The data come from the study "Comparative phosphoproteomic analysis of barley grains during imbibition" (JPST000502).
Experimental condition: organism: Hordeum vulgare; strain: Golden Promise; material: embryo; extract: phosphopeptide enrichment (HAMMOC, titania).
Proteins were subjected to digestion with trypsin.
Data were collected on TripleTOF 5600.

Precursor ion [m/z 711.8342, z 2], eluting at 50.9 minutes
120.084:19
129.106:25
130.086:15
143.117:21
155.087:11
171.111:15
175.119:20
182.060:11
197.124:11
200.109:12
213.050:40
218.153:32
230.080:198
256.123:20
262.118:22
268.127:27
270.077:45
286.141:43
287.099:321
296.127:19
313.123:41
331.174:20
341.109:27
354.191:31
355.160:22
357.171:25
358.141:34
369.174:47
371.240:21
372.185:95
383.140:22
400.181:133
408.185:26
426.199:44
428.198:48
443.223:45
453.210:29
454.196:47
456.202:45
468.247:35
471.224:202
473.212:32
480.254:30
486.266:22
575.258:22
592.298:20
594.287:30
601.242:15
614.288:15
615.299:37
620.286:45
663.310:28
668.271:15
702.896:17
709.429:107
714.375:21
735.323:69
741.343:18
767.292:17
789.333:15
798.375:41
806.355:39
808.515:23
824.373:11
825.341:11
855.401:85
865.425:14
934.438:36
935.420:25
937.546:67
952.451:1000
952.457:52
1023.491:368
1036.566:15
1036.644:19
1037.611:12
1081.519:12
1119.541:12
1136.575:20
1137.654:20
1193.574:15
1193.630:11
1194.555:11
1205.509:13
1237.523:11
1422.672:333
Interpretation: NDGLAPGGFNFDAK (prob. 99%)
Mods: none; Formula: C63H91N17O21; Calculated monoisotopic mass: 1421.6575 Da; Error: -2.6 ppm; Bond coverage: 10 of 13; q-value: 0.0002
Peak identities:
* 130.09 = y1-NH3+
* 143.12 = int. GL-CO
* 171.11 = int. GL
* 213.05 = b2-NH3+
* 218.15 = y2+
* 230.08 = b2+
* 262.12 = int. FN
* 270.08 = b3-NH3+
* 286.14 = int. DGL
* 287.10 = b3+
* 372.19 = a4+
* 400.18 = b4+
* 428.20 = y8++
* 443.22 = a5+
* 453.21 = b5-H2O+
* 454.20 = b5-NH3+
* 471.22 = b5+
* 473.21 = int. PGGFN
* 480.25 = y4+
* 594.29 = y5+
* 620.29 = int. PGGFNF
* 741.34 = y6+
* 798.38 = y7+
* 855.40 = y8+
* 934.44 = y9-H2O+
* 935.42 = y9-NH3+
* 952.45 = y9+
* 1023.49 = y10+
* 1119.54 = y11-NH3+
* 1136.58 = y11+
* 1193.57 = y12+
* 1205.51 = b12+
* 1422.67 = precursor+